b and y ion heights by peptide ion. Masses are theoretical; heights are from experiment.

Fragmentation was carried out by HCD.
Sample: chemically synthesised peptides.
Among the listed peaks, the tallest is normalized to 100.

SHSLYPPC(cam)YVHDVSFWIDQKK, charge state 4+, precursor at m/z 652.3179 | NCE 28
    <peak mz="147.113" i="16"/> <y1>
    <peak mz="225.098" i="100"/> <b2>
    <peak mz="259.650" i="3"/> <y4²⁺>
    <peak mz="275.208" i="14"/> <y2>
    <peak mz="312.130" i="29"/> <b3>
    <peak mz="316.192" i="9"/> <y5²⁺>
    <peak mz="343.169" i="13"/> <b6²⁺>
    <peak mz="403.266" i="21"/> <y3>
    <peak mz="409.232" i="13"/> <y6²⁺>
    <peak mz="425.214" i="33"/> <b4>
    <peak mz="468.242" i="3"/> <y11³⁺>
    <peak mz="482.766" i="5"/> <y7²⁺>
    <peak mz="501.265" i="7"/> <y12³⁺>
    <peak mz="518.293" i="67"/> <y4>
    <peak mz="519.238" i="6"/> <b13³⁺>
    <peak mz="575.816" i="2"/> <y9²⁺>
    <peak mz="588.278" i="92"/> <b5>
    <peak mz="631.377" i="62"/> <y5>
    <peak mz="673.665" i="25"/> <y16³⁺>
    <peak mz="685.330" i="8"/> <b6>
    <peak mz="701.859" i="14"/> <y11²⁺>
    <peak mz="728.819" i="4"/> <b12²⁺>
    <peak mz="735.335" i="9"/> <b18³⁺>
    <peak mz="751.394" i="8"/> <y12²⁺>
    <peak mz="778.354" i="4"/> <b13²⁺>
    <peak mz="817.457" i="29"/> <y6>
    <peak mz="821.870" i="13"/> <b14²⁺>
    <peak mz="832.925" i="7"/> <y13²⁺>
    <peak mz="895.404" i="7"/> <b15²⁺>
    <peak mz="912.941" i="8"/> <y14²⁺>
    <peak mz="942.414" i="4"/> <b8>
    <peak mz="961.467" i="16"/> <y15²⁺>
    <peak mz="964.525" i="9"/> <y7>
    <peak mz="1009.993" i="11"/> <y16²⁺>
    <peak mz="1051.557" i="11"/> <y8>
    <peak mz="1265.652" i="5"/> <y10>

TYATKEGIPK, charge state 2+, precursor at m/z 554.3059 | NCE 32
    <peak mz="147.113" i="11"/> <y1>
    <peak mz="244.166" i="100"/> <y2>
    <peak mz="265.118" i="51"/> <b2>
    <peak mz="272.160" i="1"/> <y5²⁺>
    <peak mz="336.155" i="13"/> <b3>
    <peak mz="336.208" i="1"/> <y6²⁺>
    <peak mz="357.250" i="2"/> <y3>
    <peak mz="386.732" i="6"/> <y7²⁺>
    <peak mz="414.271" i="9"/> <y4>
    <peak mz="422.250" i="29"/> <y8²⁺>
    <peak mz="437.203" i="5"/> <b4>
    <peak mz="503.782" i="22"/> <y9²⁺>
    <peak mz="543.314" i="11"/> <y5>
    <peak mz="565.298" i="2"/> <b5>
    <peak mz="671.409" i="14"/> <y6>
    <peak mz="694.341" i="5"/> <b6>
    <peak mz="751.362" i="11"/> <b7>
    <peak mz="772.456" i="30"/> <y7>
    <peak mz="843.493" i="78"/> <y8>
    <peak mz="864.446" i="23"/> <b8>
    <peak mz="1006.557" i="3"/> <y9>

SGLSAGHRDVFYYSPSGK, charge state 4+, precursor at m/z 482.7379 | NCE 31
    <peak mz="145.061" i="9"/> <b2>
    <peak mz="147.113" i="11"/> <y1>
    <peak mz="194.613" i="18"/> <y4²⁺>
    <peak mz="204.134" i="25"/> <y2>
    <peak mz="238.129" i="7"/> <y5²⁺>
    <peak mz="258.145" i="12"/> <b3>
    <peak mz="291.166" i="34"/> <y3>
    <peak mz="345.177" i="4"/> <b4>
    <peak mz="388.219" i="100"/> <y4>
    <peak mz="416.214" i="1"/> <b5>
    <peak mz="441.215" i="38"/> <b9²⁺>
    <peak mz="475.251" i="59"/> <y5>
    <peak mz="490.749" i="64"/> <b10²⁺>
    <peak mz="557.602" i="2"/> <y15³⁺>
    <peak mz="564.283" i="84"/> <b11²⁺>
    <peak mz="610.294" i="1"/> <b7>
    <peak mz="638.314" i="28"/> <y6>
    <peak mz="645.815" i="35"/> <b12²⁺>
    <peak mz="727.347" i="4"/> <b13²⁺>
    <peak mz="728.354" i="2"/> <y12²⁺>
    <peak mz="756.865" i="5"/> <y13²⁺>
    <peak mz="792.384" i="4"/> <y14²⁺>
    <peak mz="801.378" i="10"/> <y7>
    <peak mz="835.900" i="9"/> <y15²⁺>
    <peak mz="881.422" i="4"/> <b9>
    <peak mz="980.491" i="9"/> <b10>
    <peak mz="1127.559" i="12"/> <b11>
    <peak mz="1290.623" i="5"/> <b12>

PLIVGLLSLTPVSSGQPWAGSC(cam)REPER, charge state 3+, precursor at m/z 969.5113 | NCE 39
    <peak mz="175.119" i="22"/> <y1>
    <peak mz="211.144" i="100"/> <b2>
    <peak mz="304.162" i="1"/> <y2>
    <peak mz="324.228" i="33"/> <b3>
    <peak mz="401.214" i="26"/> <y3>
    <peak mz="423.297" i="4"/> <b4>
    <peak mz="480.318" i="11"/> <b5>
    <peak mz="530.257" i="4"/> <y4>
    <peak mz="593.402" i="4"/> <b6>
    <peak mz="624.283" i="1"/> <y10²⁺>
    <peak mz="672.809" i="6"/> <y11²⁺>
    <peak mz="686.358" i="1"/> <y5>
    <peak mz="706.486" i="1"/> <b7>
    <peak mz="736.839" i="1"/> <y12²⁺>
    <peak mz="765.349" i="2"/> <y13²⁺>
    <peak mz="808.865" i="1"/> <y14²⁺>
    <peak mz="846.389" i="1"/> <y6>
    <peak mz="852.381" i="2"/> <y15²⁺>
    <peak mz="901.916" i="1"/> <y16²⁺>
    <peak mz="933.421" i="1"/> <y7>
    <peak mz="950.442" i="12"/> <y17²⁺>
    <peak mz="990.442" i="1"/> <y8>
    <peak mz="1000.966" i="5"/> <y18²⁺>
    <peak mz="1057.508" i="4"/> <y19²⁺>
    <peak mz="1061.479" i="1"/> <y9>
    <peak mz="1101.024" i="9"/> <y20²⁺>
    <peak mz="1157.566" i="7"/> <y21²⁺>
    <peak mz="1214.108" i="2"/> <y22²⁺>
    <peak mz="1242.619" i="8"/> <y23²⁺>
    <peak mz="1292.153" i="5"/> <y24²⁺>
    <peak mz="1344.611" i="1"/> <y11>
    <peak mz="1348.695" i="2"/> <y25²⁺>
    <peak mz="1899.877" i="1"/> <y17>

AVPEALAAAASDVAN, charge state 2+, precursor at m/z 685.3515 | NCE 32
    <peak mz="133.061" i="100"/> <y1>
    <peak mz="171.113" i="18"/> <b2>
    <peak mz="204.098" i="65"/> <y2>
    <peak mz="268.166" i="2"/> <b3>
    <peak mz="303.166" i="7"/> <y3>
    <peak mz="397.208" i="3"/> <b4>
    <peak mz="418.193" i="2"/> <y4>
    <peak mz="468.245" i="10"/> <b5>
    <peak mz="505.225" i="4"/> <y5>
    <peak mz="576.262" i="6"/> <y6>
    <peak mz="581.329" i="15"/> <b6>
    <peak mz="647.299" i="5"/> <y7>
    <peak mz="652.366" i="17"/> <b7>
    <peak mz="718.337" i="2"/> <y8>
    <peak mz="723.404" i="21"/> <b8>
    <peak mz="794.441" i="18"/> <b9>
    <peak mz="865.478" i="11"/> <b10>
    <peak mz="952.510" i="2"/> <b11>
    <peak mz="1067.537" i="9"/> <b12>

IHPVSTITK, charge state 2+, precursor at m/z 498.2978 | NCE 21
    <peak mz="147.113" i="1"/> <y1>
    <peak mz="248.160" i="1"/> <y2>
    <peak mz="251.150" i="69"/> <b2>
    <peak mz="361.245" i="1"/> <y3>
    <peak mz="373.226" i="1"/> <y7²⁺>
    <peak mz="441.756" i="10"/> <y8²⁺>
    <peak mz="549.324" i="1"/> <y5>
    <peak mz="648.393" i="1"/> <y6>
    <peak mz="745.445" i="100"/> <y7>
    <peak mz="748.435" i="1"/> <b7>
    <peak mz="849.483" i="1"/> <b8>
    <peak mz="882.504" i="1"/> <y8>

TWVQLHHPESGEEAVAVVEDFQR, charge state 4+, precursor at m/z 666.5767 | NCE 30
    <peak mz="175.119" i="6"/> <y1>
    <peak mz="288.134" i="7"/> <b2>
    <peak mz="303.178" i="2"/> <y2>
    <peak mz="387.203" i="2"/> <b3>
    <peak mz="397.196" i="4"/> <y6²⁺>
    <peak mz="446.730" i="1"/> <y7²⁺>
    <peak mz="450.246" i="14"/> <y3>
    <peak mz="467.890" i="1"/> <b12³⁺>
    <peak mz="510.904" i="1"/> <b13³⁺>
    <peak mz="515.261" i="1"/> <b4>
    <peak mz="534.583" i="2"/> <b14³⁺>
    <peak mz="564.783" i="1"/> <b9²⁺>
    <peak mz="565.273" i="20"/> <y4>
    <peak mz="567.606" i="1"/> <b15³⁺>
    <peak mz="591.285" i="1"/> <b16³⁺>
    <peak mz="608.299" i="2"/> <b10²⁺>
    <peak mz="628.345" i="1"/> <b5>
    <peak mz="636.810" i="2"/> <b11²⁺>
    <peak mz="657.330" i="1"/> <b18³⁺>
    <peak mz="694.315" i="45"/> <y5>
    <peak mz="701.331" i="13"/> <b12²⁺>
    <peak mz="765.404" i="2"/> <b6>
    <peak mz="765.852" i="43"/> <b13²⁺>
    <peak mz="793.384" i="48"/> <y6>
    <peak mz="801.371" i="100"/> <b14²⁺>
    <peak mz="832.892" i="1"/> <y15²⁺>
    <peak mz="850.905" i="31"/> <b15²⁺>
    <peak mz="886.424" i="31"/> <b16²⁺>
    <peak mz="892.452" i="17"/> <y7>
    <peak mz="902.463" i="3"/> <b7>
    <peak mz="935.958" i="3"/> <b17²⁺>
    <peak mz="963.489" i="12"/> <y8>
    <peak mz="1062.558" i="1"/> <y9>
    <peak mz="1128.558" i="1"/> <b9>
    <peak mz="1272.612" i="1"/> <b11>

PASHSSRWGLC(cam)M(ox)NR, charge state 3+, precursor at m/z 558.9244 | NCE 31
    <peak mz="169.097" i="43"/> <b2>
    <peak mz="175.119" i="20"/> <y1>
    <peak mz="256.129" i="15"/> <b3>
    <peak mz="289.162" i="2"/> <y2>
    <peak mz="298.618" i="2"/> <y4²⁺>
    <peak mz="362.180" i="3"/> <b7²⁺>
    <peak mz="393.188" i="6"/> <b4>
    <peak mz="455.220" i="2"/> <b8²⁺>
    <peak mz="480.220" i="6"/> <b5>
    <peak mz="483.731" i="4"/> <b9²⁺>
    <peak mz="540.273" i="11"/> <b10²⁺>
    <peak mz="554.761" i="3"/> <y8²⁺>
    <peak mz="596.228" i="7"/> <y4>
    <peak mz="598.277" i="17"/> <y9²⁺>
    <peak mz="620.288" i="3"/> <b11²⁺>
    <peak mz="641.793" i="83"/> <y10²⁺>
    <peak mz="709.312" i="3"/> <y5>
    <peak mz="710.322" i="52"/> <y11²⁺>
    <peak mz="753.838" i="100"/> <y12²⁺>
    <peak mz="766.333" i="5"/> <y6>
    <peak mz="789.357" i="68"/> <y13²⁺>
    <peak mz="952.413" i="3"/> <y7>

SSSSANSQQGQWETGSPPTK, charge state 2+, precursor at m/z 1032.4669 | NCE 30
    <peak mz="147.113" i="2"/> <y1>
    <peak mz="175.071" i="3"/> <b2>
    <peak mz="248.160" i="2"/> <y2>
    <peak mz="345.213" i="10"/> <y3>
    <peak mz="420.173" i="3"/> <b5>
    <peak mz="442.266" i="100"/> <y4>
    <peak mz="529.298" i="7"/> <y5>
    <peak mz="534.215" i="3"/> <b6>
    <peak mz="586.320" i="13"/> <y6>
    <peak mz="621.247" i="4"/> <b7>
    <peak mz="687.367" i="17"/> <y7>
    <peak mz="749.306" i="2"/> <b8>
    <peak mz="816.410" i="15"/> <y8>
    <peak mz="877.365" i="4"/> <b9>
    <peak mz="1002.489" i="19"/> <y9>
    <peak mz="1062.445" i="2"/> <b11>
    <peak mz="1130.548" i="4"/> <y10>
    <peak mz="1187.569" i="31"/> <y11>
    <peak mz="1248.524" i="2"/> <b12>
    <peak mz="1315.628" i="15"/> <y12>
    <peak mz="1377.567" i="2"/> <b13>
    <peak mz="1443.686" i="7"/> <y13>
    <peak mz="1530.718" i="13"/> <y14>
    <peak mz="1622.668" i="2"/> <b16>
    <peak mz="1644.761" i="5"/> <y15>

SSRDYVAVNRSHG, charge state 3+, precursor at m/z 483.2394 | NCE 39
    <peak mz="175.071" i="3"/> <b2>
    <peak mz="213.098" i="27"/> <y2>
    <peak mz="300.130" i="14"/> <y3>
    <peak mz="331.172" i="10"/> <b3>
    <peak mz="335.175" i="5"/> <y6²⁺>
    <peak mz="370.694" i="10"/> <y7²⁺>
    <peak mz="446.199" i="83"/> <b4>
    <peak mz="456.231" i="7"/> <y4>
    <peak mz="570.274" i="57"/> <y5>
    <peak mz="574.794" i="13"/> <b10²⁺>
    <peak mz="609.263" i="77"/> <b5>
    <peak mz="618.310" i="5"/> <b11²⁺>
    <peak mz="669.343" i="45"/> <y6>
    <peak mz="708.331" i="41"/> <b6>
    <peak mz="740.380" i="100"/> <y7>
    <peak mz="779.368" i="27"/> <b7>
    <peak mz="878.437" i="5"/> <b8>

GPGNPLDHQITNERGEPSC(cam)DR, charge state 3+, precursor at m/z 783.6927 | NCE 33
    <peak mz="155.081" i="16"/> <b2>
    <peak mz="175.119" i="28"/> <y1>
    <peak mz="212.103" i="8"/> <b3>
    <peak mz="326.146" i="20"/> <b4>
    <peak mz="423.199" i="3"/> <b5>
    <peak mz="488.717" i="6"/> <y8²⁺>
    <peak mz="536.283" i="3"/> <b6>
    <peak mz="634.261" i="24"/> <y5>
    <peak mz="660.784" i="12"/> <y11²⁺>
    <peak mz="687.326" i="4"/> <b13²⁺>
    <peak mz="717.326" i="15"/> <y12²⁺>
    <peak mz="781.355" i="31"/> <y13²⁺>
    <peak mz="820.325" i="8"/> <y7>
    <peak mz="849.884" i="100"/> <y14²⁺>
    <peak mz="858.408" i="4"/> <b16²⁺>
    <peak mz="907.398" i="38"/> <y15²⁺>
    <peak mz="963.940" i="17"/> <y16²⁺>
    <peak mz="1012.466" i="100"/> <y17²⁺>
    <peak mz="1069.488" i="4"/> <y18²⁺>
    <peak mz="1097.998" i="15"/> <y19²⁺>